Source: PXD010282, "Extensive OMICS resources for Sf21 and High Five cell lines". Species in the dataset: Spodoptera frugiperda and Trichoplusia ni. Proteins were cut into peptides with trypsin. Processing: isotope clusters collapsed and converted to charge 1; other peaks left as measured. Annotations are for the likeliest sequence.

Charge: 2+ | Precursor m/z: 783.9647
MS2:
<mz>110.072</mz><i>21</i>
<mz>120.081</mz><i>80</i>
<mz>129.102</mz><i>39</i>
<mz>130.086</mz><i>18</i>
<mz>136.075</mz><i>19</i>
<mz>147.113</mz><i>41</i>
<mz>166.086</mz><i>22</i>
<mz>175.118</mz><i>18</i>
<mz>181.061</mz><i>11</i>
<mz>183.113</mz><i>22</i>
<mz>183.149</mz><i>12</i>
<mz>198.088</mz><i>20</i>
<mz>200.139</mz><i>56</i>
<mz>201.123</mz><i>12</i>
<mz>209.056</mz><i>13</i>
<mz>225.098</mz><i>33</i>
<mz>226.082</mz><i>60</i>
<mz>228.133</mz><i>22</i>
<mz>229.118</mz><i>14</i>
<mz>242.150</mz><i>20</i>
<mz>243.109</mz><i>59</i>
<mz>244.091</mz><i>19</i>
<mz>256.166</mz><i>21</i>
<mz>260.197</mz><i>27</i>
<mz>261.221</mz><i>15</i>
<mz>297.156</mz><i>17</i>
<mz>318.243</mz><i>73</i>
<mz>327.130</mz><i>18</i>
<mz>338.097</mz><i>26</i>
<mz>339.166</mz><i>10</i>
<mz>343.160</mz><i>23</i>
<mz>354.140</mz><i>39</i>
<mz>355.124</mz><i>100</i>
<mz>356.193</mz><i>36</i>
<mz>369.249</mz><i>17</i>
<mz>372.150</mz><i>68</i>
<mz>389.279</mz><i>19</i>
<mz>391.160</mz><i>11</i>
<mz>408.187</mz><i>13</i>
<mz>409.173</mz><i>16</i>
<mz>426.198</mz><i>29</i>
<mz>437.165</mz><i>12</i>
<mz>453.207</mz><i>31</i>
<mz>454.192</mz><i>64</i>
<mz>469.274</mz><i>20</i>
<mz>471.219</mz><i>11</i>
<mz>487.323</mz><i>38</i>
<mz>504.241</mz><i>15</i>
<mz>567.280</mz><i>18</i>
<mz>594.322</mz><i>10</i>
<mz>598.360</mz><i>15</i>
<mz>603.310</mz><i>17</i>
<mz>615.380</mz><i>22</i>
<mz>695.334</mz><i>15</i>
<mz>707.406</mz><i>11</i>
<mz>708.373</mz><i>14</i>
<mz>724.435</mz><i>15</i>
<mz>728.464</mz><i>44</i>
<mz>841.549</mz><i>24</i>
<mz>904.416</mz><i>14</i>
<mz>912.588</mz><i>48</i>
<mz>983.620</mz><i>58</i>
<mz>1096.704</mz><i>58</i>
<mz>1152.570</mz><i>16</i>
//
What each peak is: 147.113 [y1+ +K] | 260.197 [y2+ +L] | 487.323 [y4+ +NI] | 615.380 [y5+ +Q] | 728.464 [y6+ +L] | 841.549 [y7+ +I] | 912.588 [y8+ +A] | 983.620 [y9+ +A] | 1096.704 [y10+ +L] | 243.109 [b2+ +QN] | 372.150 [b3+ +E] | 471.219 [b4+ +V] | 129.102 [y1-H2O+] | 130.086 [y1-NH3+] | 598.360 [y5-NH3+] | 225.098 [b2-H2O+] | 226.082 [b2-NH3+] | 354.140 [b3-H2O+] | 355.124 [b3-NH3+] | 453.207 [b4-H2O+] | 454.192 [b4-NH3+] | 567.280 [b5-NH3+] | 708.373 [b7-H2O+] | 200.139 [int. NI-CO] | 201.123 [int. EV-CO] | 228.133 [int. NI] | 229.118 [int. EV] | 242.150 [int. LQ] | 244.091 [int. NE] | 256.166 [int. LAA] | 343.160 [int. NEV] | 356.193 [int. LQN] | 369.249 [int. LAAI] | 469.274 [int. ILQN]
Sequence: QNEVLAAILQNILK
Probability: 99%
Elemental formula: C70H123N19O21; Error: +0.5 ppm; Explained intensity: 66%; Residues whose order the peaks leave open: Q1-N2, N11-I12